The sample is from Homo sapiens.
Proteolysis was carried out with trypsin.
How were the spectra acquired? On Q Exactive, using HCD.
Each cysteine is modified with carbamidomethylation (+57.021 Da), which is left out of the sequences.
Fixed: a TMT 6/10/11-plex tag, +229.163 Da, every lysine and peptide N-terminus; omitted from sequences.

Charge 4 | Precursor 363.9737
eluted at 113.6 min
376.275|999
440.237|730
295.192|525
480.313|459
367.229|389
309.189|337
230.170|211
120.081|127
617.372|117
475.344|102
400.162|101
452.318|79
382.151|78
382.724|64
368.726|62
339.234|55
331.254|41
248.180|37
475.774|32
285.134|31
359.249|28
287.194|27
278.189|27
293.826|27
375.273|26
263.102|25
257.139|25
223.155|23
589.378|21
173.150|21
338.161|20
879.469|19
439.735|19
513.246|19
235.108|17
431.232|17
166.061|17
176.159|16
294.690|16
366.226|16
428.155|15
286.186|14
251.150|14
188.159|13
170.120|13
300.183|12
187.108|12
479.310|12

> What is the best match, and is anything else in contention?
HIHFDVVK
Confidence: 99%

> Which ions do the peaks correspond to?
120.081: immonium F | 223.155: internal-IH-28 | 230.170: cleaved tag | 235.108: internal-FD-28 | 251.150: internal-IH | 257.139: internal-HF-28 | 263.102: internal-FD | 285.134: internal-HF | 293.826: b5^3+ | 300.183: b3-18^2+ | 309.189: b3^2+ | 339.234: a1 | 359.249: y1-17 | 367.229: b1 | 376.275: y1 | 382.724: b4^2+ | 400.162: internal-HFD | 431.232: b5-18^2+ | 440.237: b5^2+ | 452.318: a2 | 475.344: y2 | 480.313: b2 | 513.246: internal-IHFD | 589.378: a3 | 617.372: b3 | 879.469: b5

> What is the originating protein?
Protein pelota homolog (PELO, Q9BRX2), residues 196 to 203.

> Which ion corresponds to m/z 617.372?
The ion at m/z 617.372 is b3, corresponding to the first 3 residues (HIH), charge 1+.

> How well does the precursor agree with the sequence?
From the calculated m/z, 363.9736, an error of +0.2 ppm follows.

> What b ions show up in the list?
b1, b2, b3, b4 and b5.